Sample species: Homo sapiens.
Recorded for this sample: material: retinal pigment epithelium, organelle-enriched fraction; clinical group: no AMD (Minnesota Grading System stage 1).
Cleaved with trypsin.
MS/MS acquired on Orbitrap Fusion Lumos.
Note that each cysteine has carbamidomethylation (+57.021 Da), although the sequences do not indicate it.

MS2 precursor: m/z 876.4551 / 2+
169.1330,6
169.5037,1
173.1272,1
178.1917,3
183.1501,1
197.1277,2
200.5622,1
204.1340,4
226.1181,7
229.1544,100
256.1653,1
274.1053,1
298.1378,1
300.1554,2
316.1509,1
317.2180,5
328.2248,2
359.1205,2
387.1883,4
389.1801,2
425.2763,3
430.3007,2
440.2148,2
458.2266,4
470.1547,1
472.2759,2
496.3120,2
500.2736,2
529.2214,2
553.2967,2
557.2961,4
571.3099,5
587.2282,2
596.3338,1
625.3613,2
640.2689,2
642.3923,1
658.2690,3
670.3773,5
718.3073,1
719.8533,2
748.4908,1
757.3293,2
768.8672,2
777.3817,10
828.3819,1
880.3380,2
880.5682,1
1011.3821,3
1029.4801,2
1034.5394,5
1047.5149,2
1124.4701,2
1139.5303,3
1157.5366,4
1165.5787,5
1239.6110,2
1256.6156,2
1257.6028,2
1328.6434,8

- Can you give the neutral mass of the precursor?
  The calculation (m/z − 1.00728) × 2 returns 1750.896 Da.

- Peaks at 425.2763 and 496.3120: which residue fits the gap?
  Gap of 71.0357 observed, consistent with residue mass 71.0371 for alanine (A).

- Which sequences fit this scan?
  LSDALAVEDDQVAPVPL, firm

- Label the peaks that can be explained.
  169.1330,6 PV-CO internal
169.5037,1 unknown
173.1272,1 a2
178.1917,3 unknown
183.1501,1 unknown
197.1277,2 PV internal
200.5622,1 unknown
204.1340,4 unknown
226.1181,7 unknown
229.1544,100 y2
256.1653,1 ALA internal
274.1053,1 SDA internal
298.1378,1 b3-H2O
300.1554,2 DAL internal
316.1509,1 b3
317.2180,5 unknown
328.2248,2 y3
359.1205,2 DDQ internal
387.1883,4 b4
389.1801,2 unknown
425.2763,3 y4
430.3007,2 unknown
440.2148,2 unknown
458.2266,4 unknown
470.1547,1 unknown
472.2759,2 a5
496.3120,2 y5
500.2736,2 b5
529.2214,2 unknown
553.2967,2 b6-H2O
557.2961,4 unknown
571.3099,5 b6
587.2282,2 unknown
596.3338,1 unknown
625.3613,2 unknown
640.2689,2 unknown
642.3923,1 unknown
658.2690,3 unknown
670.3773,5 b7
718.3073,1 unknown
719.8533,2 unknown
748.4908,1 unknown
757.3293,2 unknown
768.8672,2 unknown
777.3817,10 unknown
828.3819,1 unknown
880.3380,2 unknown
880.5682,1 unknown
1011.3821,3 unknown
1029.4801,2 b10
1034.5394,5 unknown
1047.5149,2 unknown
1124.4701,2 unknown
1139.5303,3 b11-H2O
1157.5366,4 b11
1165.5787,5 unknown
1239.6110,2 unknown
1256.6156,2 b12
1257.6028,2 unknown
1328.6434,8 unknown

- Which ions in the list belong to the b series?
  b3, b4, b5, b6, b7, b10, b11 and b12.

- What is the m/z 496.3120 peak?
  m/z 496.3120, ion y5, the last 5 residues (APVPL), charge 1+.

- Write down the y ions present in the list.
  y2, y3, y4 and y5.

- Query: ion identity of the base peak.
  What appears at m/z 229.1544 is y2, namely the last 2 residues (PL), charge 1+.